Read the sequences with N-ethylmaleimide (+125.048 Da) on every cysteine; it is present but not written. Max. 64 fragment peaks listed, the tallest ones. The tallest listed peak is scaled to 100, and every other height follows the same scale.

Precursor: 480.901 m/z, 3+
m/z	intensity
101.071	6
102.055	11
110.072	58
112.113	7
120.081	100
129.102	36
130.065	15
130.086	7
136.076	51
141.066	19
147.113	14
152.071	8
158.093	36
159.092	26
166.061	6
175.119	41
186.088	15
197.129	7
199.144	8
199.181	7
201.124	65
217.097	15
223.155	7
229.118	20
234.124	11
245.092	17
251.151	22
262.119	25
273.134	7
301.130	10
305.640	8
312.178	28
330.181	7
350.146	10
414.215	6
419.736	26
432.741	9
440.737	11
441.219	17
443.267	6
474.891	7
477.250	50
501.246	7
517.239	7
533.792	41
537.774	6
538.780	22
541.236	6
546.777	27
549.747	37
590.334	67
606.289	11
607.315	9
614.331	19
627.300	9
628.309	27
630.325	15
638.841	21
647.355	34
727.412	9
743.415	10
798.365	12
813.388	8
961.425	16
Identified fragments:
- 175.12: y1 +R
- 312.18: y2 +H
- 441.22: y3 +E
- 627.30: y4 +W
- 798.37: y6 +GN
- 961.43: y7 +Y
- 549.75: y8++ +H
- 606.29: y9++ +I
- 229.12: b2 +DL
- 813.39: b7
- 158.09: y1-NH3
- 305.64: y4-NH3++
- 541.24: y8-NH3++
- 201.12: a2
- 474.89: precursor-NH3+++
- 414.22: internal IHY
- 102.06: imm(E)
- 110.07: imm(H)
- 136.08: imm(Y)
- 159.09: imm(W)
- 628.31: y4 iso1
Candidate: DLIHYGNWEHR as its M+1 isotope
Estimated confidence: probable
Modified residues: none | Molecular formula: C65H90N20O18 | Share of listed intensity explained: 39% | Backbone bonds with an ion: 8 of 10 | Precursor neutral mass: 1439.681 Da (M+1 peak) | Order not fixed by the main ion series: D1-L2, G6-N7

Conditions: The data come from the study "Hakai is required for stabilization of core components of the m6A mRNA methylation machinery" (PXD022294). The specimen is from Drosophila melanogaster. Experimental condition: strain: S2R+; material: cells; genotype: control knockdown (lacZ dsRNA). Digestion protease: trypsin. The mass spectrometer used was Q Exactive Plus, with HCD as the fragmentation method.